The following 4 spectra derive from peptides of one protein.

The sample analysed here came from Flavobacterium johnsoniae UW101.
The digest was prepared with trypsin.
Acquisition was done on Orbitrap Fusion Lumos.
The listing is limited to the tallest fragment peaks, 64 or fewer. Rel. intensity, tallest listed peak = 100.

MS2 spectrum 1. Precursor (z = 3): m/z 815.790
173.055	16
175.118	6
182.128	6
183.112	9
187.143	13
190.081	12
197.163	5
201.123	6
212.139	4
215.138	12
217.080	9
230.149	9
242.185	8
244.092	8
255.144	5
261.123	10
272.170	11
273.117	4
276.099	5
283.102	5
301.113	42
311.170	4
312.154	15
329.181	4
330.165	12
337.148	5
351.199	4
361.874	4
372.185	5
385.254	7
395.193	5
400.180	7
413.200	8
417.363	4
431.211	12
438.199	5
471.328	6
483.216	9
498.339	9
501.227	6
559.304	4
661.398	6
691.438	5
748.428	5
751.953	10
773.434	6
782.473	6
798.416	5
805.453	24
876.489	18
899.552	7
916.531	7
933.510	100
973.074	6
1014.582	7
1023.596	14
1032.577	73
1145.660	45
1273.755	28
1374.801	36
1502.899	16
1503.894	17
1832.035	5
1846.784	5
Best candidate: GDQVTISEIKTKLVGAGSYLLPR
Assignment confidence: 99%
Peaks accounted for:
m/z 173.06: b2
m/z 175.12: y1
m/z 183.11: int. VT-H2O
m/z 187.14: int. TI-CO
m/z 201.12: int. VT
m/z 212.14: int. KT-H2O
m/z 215.14: int. TI
m/z 217.08: int. SE
m/z 230.15: int. KT
m/z 242.19: int. IK
m/z 244.09: int. DQ
m/z 255.14: y2-NH3
m/z 272.17: y2
m/z 273.12: a3
m/z 283.10: b3-H2O
m/z 301.11: b3
m/z 311.17: int. QVT-H2O
m/z 312.15: int. ISE-H2O
m/z 329.18: int. QVT
m/z 330.17: int. ISE
m/z 372.19: a4
m/z 385.25: y3
m/z 400.18: b4
m/z 431.21: int. TISE
m/z 471.33: int. IKTK
m/z 483.22: b5-H2O
m/z 498.34: y4
m/z 501.23: b5
m/z 661.40: y5
m/z 748.43: y6
m/z 751.95: y14^2
m/z 805.45: y7
m/z 876.49: y8
m/z 916.53: y17^2
m/z 933.51: y9
m/z 973.07: y18^2
m/z 1023.60: y19^2
m/z 1032.58: y10
m/z 1145.66: y11
m/z 1273.76: y12
m/z 1374.80: y13
m/z 1502.90: y14
m/z 1503.89: y14 13C

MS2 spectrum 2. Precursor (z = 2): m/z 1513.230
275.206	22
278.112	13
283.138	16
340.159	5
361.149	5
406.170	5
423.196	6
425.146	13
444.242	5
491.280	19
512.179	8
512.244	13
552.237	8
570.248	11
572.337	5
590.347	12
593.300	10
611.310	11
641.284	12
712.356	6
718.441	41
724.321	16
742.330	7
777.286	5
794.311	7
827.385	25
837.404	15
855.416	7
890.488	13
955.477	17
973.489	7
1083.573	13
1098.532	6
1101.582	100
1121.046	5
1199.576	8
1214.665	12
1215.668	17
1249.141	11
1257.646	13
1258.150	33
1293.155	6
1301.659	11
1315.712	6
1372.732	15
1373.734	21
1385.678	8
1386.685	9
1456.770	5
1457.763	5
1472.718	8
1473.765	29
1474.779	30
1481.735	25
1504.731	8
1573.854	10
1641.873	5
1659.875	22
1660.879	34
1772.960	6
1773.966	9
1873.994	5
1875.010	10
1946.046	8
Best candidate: YNM[Oxidation]SPGQGTEATISVTGTLPNGDKVTDKK
Assignment confidence: 99%
Peaks accounted for:
m/z 275.21: y2
m/z 278.11: b2
m/z 283.14: int. PGQ
m/z 340.16: int. PGQG
m/z 361.15: b3-CH4SO
m/z 425.15: b3
m/z 444.24: int. DKVT
m/z 491.28: y4
m/z 512.18: b4
m/z 512.24: int. PNGDK
m/z 570.25: int. PGQGTE
m/z 572.34: y5-H2O
m/z 590.35: y5
m/z 611.31: int. PNGDKV
m/z 718.44: y6
m/z 777.29: b7-NH3
m/z 794.31: b7
m/z 890.49: y8
m/z 1083.57: y10-H2O
m/z 1101.58: y10
m/z 1214.67: y11
m/z 1215.67: y11 13C
m/z 1249.14: y25-NH3^2
m/z 1257.65: y25^2
m/z 1258.15: y25^2 13C
m/z 1315.71: y12
m/z 1372.73: y13
m/z 1373.73: y13 13C
m/z 1504.73: p-NH3^2
m/z 1641.87: y16-H2O
m/z 1659.88: y16
m/z 1660.88: y16 13C
m/z 1772.96: y17
m/z 1773.97: y17 13C
m/z 1873.99: y18
m/z 1875.01: y18 13C

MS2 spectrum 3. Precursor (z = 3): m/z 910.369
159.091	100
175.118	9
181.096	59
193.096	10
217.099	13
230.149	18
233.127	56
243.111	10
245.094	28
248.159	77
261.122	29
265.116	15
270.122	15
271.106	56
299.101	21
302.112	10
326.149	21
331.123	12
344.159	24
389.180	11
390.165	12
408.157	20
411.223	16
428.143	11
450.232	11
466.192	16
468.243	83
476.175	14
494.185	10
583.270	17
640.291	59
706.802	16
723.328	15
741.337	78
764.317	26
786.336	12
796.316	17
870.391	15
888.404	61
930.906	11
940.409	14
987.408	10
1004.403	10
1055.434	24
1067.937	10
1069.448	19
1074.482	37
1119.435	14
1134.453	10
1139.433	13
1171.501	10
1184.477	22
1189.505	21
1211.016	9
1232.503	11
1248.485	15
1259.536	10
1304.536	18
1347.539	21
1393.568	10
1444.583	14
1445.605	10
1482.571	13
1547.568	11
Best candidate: M[Oxidation]PYEAM[Oxidation]DRGDNIDDWFTGDGYTK
Assignment confidence: 99%
Peaks accounted for:
m/z 159.09: imm W
m/z 181.10: b2-CH4SO
m/z 217.10: a2
m/z 230.15: y2-H2O
m/z 233.13: int. PY-CO
m/z 245.09: b2
m/z 248.16: y2
m/z 261.12: int. PY
m/z 265.12: int. YT
m/z 302.11: int. DW
m/z 331.12: int. TGDG
m/z 344.16: b3-CH4SO
m/z 390.17: int. PYE
m/z 408.16: b3
m/z 411.22: y3
m/z 450.23: y4-H2O
m/z 468.24: y4
m/z 583.27: y5
m/z 640.29: y6
m/z 723.33: y7-H2O
m/z 741.34: y7
m/z 870.39: y8-H2O
m/z 888.40: y8
m/z 1074.48: y9
m/z 1134.45: b10-CH4SO
m/z 1171.50: y10-H2O
m/z 1189.51: y10
m/z 1248.49: b11-CH4SO
m/z 1304.54: y11

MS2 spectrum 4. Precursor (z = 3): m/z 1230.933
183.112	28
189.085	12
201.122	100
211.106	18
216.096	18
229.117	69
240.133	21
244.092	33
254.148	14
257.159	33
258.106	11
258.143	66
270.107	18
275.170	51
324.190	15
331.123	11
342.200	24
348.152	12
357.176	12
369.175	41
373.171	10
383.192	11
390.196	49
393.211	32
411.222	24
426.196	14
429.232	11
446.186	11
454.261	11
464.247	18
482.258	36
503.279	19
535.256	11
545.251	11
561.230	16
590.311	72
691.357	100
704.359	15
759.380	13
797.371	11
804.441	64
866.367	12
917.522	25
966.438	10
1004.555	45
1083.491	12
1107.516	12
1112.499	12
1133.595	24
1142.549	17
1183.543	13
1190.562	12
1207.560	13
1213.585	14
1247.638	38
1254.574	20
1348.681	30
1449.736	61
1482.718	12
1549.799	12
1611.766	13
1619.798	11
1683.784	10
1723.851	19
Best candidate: EVISAFGLM[Oxidation]NEKFEAANTSSVTTNESLLTSLDQK
Assignment confidence: 99%
Peaks accounted for:
m/z 189.09: int. TS
m/z 201.12: a2
m/z 211.11: b2-H2O
m/z 216.10: int. NT
m/z 229.12: b2
m/z 244.09: int. NE
m/z 257.16: y2-H2O
m/z 258.14: y2-NH3
m/z 275.17: y2
m/z 324.19: b3-H2O
m/z 331.12: int. NES
m/z 342.20: b3
m/z 348.15: int. FEA
m/z 357.18: int. LDQ
m/z 373.17: y3-NH3
m/z 390.20: y3
m/z 411.22: b4-H2O
m/z 429.23: b4
m/z 446.19: int. TTNE
m/z 482.26: b5-H2O
m/z 503.28: y4
m/z 590.31: y5
m/z 691.36: y6
m/z 704.36: b7
m/z 804.44: y7
m/z 917.52: y8
m/z 1004.56: y9
m/z 1133.60: y10
m/z 1207.56: b11
m/z 1247.64: y11
m/z 1348.68: y12
m/z 1449.74: y13
m/z 1482.72: b13
m/z 1611.77: b14

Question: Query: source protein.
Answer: GldM (gldM, A5FIT0).

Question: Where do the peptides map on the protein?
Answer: EVISAFGLMNEKFEAANTSSVTTNESLLTSLDQK (31-64), MPYEAMDRGDNIDDWFTGDGYTK (113-135), YNMSPGQGTEATISVTGTLPNGDKVTDKK (372-400), GDQVTISEIKTKLVGAGSYLLPR (482-504).

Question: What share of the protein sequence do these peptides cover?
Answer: They cover 21% of the protein, 109 of its 513 residues.